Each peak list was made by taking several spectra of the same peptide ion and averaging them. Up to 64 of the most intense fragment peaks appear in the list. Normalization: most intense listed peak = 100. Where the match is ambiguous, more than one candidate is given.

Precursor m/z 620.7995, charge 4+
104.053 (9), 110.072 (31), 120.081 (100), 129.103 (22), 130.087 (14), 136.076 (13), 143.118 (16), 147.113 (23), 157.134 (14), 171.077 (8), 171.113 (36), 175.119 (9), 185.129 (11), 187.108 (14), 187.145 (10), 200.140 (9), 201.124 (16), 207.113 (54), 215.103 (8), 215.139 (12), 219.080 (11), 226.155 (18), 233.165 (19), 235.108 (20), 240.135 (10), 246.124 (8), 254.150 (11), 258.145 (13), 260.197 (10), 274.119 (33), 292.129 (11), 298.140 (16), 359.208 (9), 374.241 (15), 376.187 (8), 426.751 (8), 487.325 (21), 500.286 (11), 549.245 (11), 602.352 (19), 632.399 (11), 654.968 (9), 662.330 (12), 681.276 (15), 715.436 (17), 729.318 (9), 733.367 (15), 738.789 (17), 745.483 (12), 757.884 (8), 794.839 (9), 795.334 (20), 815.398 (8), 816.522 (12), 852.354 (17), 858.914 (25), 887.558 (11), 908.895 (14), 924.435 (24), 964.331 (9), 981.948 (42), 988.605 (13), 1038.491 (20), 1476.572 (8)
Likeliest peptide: LGSFLDMSDEDRDFHIDINIK (prob. 0.99)
Molecular formula: C108H166N28O37S; Monoisotopic mass: 2479.1689 Da; Share of listed intensity explained: 61%; Backbone bonds with an ion: 16 of 20; Stretches of unproven order: L1-G2, E10-D13
Assignments: 104.053 M immonium | 110.072 H immonium | 120.081 F immonium | 129.103 y1-18 | 130.087 y1-17 | 143.118 a2 | 147.113 y1 | 171.113 b2 | 207.113 internal-SF-28 | 219.080 internal-MS | 235.108 internal-SF | 240.135 b3-18 | 258.145 b3 | 260.197 y2 | 274.119 internal-GSF-18 | 292.129 internal-GSF | 374.241 y3 | 376.187 internal-FLD | 426.751 y7^2+ | 487.325 y4 | 500.286 y8^2+ | 602.352 y5 | 654.968 y16^3+ | 715.436 y6 | 757.884 y12^2+ | 815.398 y13^2+ | 858.914 y14^2+ | 924.435 y15^2+ | 981.948 y16^2+ | 1038.491 y17^2+

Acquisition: organism=Escherichia coli. The spectra were recorded with HCD fragmentation.